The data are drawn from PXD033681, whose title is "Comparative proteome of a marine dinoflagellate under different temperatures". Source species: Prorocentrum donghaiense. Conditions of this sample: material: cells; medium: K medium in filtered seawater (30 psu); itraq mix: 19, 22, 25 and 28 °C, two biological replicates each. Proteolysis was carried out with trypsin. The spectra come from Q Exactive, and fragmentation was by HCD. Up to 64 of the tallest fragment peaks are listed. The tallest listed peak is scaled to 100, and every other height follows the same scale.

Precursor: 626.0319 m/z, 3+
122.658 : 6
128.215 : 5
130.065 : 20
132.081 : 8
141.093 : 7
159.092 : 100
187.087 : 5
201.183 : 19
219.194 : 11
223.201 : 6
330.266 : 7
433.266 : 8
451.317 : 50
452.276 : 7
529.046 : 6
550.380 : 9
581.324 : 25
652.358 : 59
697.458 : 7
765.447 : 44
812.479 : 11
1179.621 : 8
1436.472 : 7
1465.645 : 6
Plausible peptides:
  [iTRAQ8plex]-FEALWLDFVK[iTRAQ8plex] [99%]
Modifications: an iTRAQ 8-plex tag on the N-terminus and an iTRAQ 8-plex tag on K10 | Error: -0.9 ppm | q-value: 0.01 | Precursor neutral mass: 1875.074 Da
Ion assignments: 451.317 is y1 | 550.380 is y2 | 697.458 is y3 | 812.479 is y4 | 452.276 is b1 | 581.324 is b2 | 652.358 is b3 | 765.447 is b4 | 1179.621 is b7 | 159.092 is imm W